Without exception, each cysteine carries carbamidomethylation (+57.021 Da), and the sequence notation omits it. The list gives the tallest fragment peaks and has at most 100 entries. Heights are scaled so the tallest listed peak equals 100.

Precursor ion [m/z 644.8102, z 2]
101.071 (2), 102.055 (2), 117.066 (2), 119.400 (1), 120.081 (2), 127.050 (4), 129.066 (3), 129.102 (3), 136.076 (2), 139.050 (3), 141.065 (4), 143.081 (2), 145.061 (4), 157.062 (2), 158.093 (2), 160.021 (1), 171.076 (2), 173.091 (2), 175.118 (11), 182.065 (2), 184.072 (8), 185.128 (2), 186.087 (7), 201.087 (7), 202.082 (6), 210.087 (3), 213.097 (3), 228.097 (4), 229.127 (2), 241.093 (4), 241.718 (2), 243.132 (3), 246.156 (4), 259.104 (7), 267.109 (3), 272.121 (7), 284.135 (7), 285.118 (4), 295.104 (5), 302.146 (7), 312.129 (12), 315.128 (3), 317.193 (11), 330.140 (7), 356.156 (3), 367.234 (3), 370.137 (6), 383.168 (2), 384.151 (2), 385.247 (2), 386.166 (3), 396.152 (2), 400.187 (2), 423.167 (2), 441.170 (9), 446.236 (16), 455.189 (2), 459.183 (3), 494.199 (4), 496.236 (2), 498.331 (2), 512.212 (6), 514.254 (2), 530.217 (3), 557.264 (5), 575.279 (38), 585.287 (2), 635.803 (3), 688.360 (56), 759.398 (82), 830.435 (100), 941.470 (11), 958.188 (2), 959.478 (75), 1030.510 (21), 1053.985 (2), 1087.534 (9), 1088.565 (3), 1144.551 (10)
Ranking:
1. GSGGAEAALEEAAR, probability 0.99
Modifications: none; Molecular formula: C51H85N17O22; Monoisotopic mass: 1287.6055 Da; Explained intensity: 85%; Backbone bonds with an ion: 12 of 13; Precursor neutral mass: 1287.606 Da
Peak annotations:
mz,ion
101.071,int GA-CO
102.055,immonium E
117.066,a2
127.050,b2-H2O
129.066,int GA
143.081,int AA
145.061,b2
158.093,y1-NH3
173.091,int AE-CO
175.118,y1
184.072,b3-H2O
185.128,int AL
186.087,int GGA
201.087,int AE
202.082,b3
229.127,y2-NH3
241.093,b4-H2O
243.132,int LE
246.156,y2
259.104,b4
272.121,int AEA
302.146,a5
312.129,b5-H2O
315.128,int GGAE
317.193,y3
330.140,b5
441.170,b6-H2O
446.236,y4
459.183,b6
512.212,b7-H2O
530.217,b7
557.264,y5-H2O
575.279,y5
635.803,p-H2O++
688.360,y6
759.398,y7
830.435,y8
941.470,y9-H2O
959.478,y9
1030.510,y10
1087.534,y11
1144.551,y12

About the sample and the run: Experimental condition: material: cells. Proteins were subjected to digestion with trypsin. Mass spectrometer: Orbitrap Fusion Lumos.